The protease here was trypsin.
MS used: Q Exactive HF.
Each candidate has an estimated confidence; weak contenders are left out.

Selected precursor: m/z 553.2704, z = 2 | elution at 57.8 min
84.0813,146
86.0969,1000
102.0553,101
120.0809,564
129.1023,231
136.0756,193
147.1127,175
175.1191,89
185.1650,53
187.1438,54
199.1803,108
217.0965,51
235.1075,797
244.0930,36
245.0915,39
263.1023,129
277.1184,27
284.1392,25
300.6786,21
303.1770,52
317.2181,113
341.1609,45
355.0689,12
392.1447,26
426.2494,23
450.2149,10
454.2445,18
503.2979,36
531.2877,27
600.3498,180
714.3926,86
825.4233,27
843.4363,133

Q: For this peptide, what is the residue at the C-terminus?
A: Lysine, i.e. K.

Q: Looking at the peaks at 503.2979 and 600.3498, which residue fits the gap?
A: That is a gap of 97.0519, so it matches proline (P) (residue mass 97.0528).

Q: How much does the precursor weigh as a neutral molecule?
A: The m/z less the proton mass (1.00728), all multiplied by 2, is 1104.526 Da.

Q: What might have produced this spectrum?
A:
1. DFENPWGLK (confidence 99%)

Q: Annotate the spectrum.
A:
m/z 84.0813: immonium K-NH3
m/z 86.0969: immonium L/I
m/z 102.0553: immonium E
m/z 120.0809: immonium F
m/z 129.1023: y1-H2O
m/z 147.1127: y1
m/z 235.1075: a2
m/z 244.0930: internal EN
m/z 245.0915: b2-H2O
m/z 263.1023: b2
m/z 277.1184: internal FE
m/z 284.1392: internal PW
m/z 300.6786: y5^2
m/z 317.2181: y3
m/z 341.1609: internal PWG
m/z 392.1447: b3
m/z 454.2445: internal PWGL
m/z 503.2979: y4
m/z 600.3498: y5
m/z 714.3926: y6
m/z 825.4233: y7-H2O
m/z 843.4363: y7

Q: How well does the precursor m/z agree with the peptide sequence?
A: Calculation gives m/z 553.2693, hence an error of +2.0 ppm.

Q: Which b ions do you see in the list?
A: b2 and b3.

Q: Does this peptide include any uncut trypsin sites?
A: Count: 0.

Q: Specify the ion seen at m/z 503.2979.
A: The annotation at m/z 503.2979 is y4, which stands for the last 4 residues (WGLK), charge 1+.